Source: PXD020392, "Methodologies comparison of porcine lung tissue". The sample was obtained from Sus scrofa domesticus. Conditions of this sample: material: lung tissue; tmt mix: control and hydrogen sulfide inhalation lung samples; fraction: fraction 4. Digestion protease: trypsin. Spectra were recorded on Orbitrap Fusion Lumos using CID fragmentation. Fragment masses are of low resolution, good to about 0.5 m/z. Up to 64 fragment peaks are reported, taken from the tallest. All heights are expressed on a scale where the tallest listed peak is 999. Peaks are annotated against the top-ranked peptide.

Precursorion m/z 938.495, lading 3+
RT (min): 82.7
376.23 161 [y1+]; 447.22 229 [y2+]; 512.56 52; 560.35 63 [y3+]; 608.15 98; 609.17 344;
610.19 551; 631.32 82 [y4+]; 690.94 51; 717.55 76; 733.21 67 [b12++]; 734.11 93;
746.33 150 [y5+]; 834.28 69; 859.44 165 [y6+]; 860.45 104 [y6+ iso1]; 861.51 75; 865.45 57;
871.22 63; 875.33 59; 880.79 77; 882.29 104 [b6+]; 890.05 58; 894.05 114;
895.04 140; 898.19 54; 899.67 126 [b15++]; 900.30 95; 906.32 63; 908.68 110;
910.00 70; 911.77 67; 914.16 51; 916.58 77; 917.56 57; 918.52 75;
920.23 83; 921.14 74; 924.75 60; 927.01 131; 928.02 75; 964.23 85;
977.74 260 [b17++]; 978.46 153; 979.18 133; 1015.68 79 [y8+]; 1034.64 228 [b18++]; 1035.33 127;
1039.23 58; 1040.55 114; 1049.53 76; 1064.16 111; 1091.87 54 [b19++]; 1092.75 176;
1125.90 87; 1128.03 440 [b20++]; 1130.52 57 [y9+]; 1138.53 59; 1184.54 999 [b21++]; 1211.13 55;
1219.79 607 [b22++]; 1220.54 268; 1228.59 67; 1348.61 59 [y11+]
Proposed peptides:
- (tmt)-HEAEEGAALSQLSMDGVLDAIAK(tmt) - almost certain
Calculated monoisotopic mass: 2812.4683 Da
Backbone bonds with an ion: 10 of 22
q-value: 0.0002